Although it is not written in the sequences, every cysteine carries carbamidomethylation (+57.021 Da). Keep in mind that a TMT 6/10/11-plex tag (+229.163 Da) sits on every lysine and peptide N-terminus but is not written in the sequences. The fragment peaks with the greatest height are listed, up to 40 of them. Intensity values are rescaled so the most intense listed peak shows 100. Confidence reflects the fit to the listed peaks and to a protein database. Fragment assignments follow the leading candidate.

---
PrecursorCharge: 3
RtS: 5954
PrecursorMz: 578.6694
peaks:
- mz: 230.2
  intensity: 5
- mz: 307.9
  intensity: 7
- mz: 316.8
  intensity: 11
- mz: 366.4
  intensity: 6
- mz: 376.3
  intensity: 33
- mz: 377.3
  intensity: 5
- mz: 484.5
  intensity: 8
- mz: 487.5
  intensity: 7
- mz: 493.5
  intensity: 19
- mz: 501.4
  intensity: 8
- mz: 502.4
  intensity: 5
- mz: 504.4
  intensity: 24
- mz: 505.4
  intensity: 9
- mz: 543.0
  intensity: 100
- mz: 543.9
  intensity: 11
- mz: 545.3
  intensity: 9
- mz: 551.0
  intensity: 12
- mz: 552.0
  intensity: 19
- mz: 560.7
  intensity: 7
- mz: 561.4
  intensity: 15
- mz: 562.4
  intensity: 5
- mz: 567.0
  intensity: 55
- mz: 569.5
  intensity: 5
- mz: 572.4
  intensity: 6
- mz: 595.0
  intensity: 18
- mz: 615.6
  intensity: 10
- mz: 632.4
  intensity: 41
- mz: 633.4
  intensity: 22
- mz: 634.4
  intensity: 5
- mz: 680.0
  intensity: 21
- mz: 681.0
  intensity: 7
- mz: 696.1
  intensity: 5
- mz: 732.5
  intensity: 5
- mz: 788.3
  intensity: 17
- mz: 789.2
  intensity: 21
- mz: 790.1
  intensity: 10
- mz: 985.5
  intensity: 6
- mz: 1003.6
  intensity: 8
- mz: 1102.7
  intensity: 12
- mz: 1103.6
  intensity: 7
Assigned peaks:
y1 +K 376.3
y2 +Q 504.4
y3 +Q 632.4
y3++ 316.8
y4++ +V 366.4
b7 1003.6
b8 +V 1102.7
b10++ +QQ 680.0
b7-H2O 985.5
b7-H2O++ 493.5
b8-H2O++ 543.0
b8++ or y8-H2O++ 552.0
y1 M+1 377.3
y2 M+1 505.4
y3 M+1 633.4
Hits: {"VVWNSSTVQQK": "confident, 99%"}
Monoisotopic mass: 1732.9878 Da; Explained intensity: 55%; Bonds covered: 4 of 10; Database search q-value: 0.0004; Residues whose order the peaks leave open: V1-T7

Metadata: Sampled organism(s): Homo sapiens. Digestion was done with trypsin. The mass spectrometer used was Orbitrap Fusion, with CID as the fragmentation method. Low-resolution MS/MS; allow 0.5 m/z on fragment masses.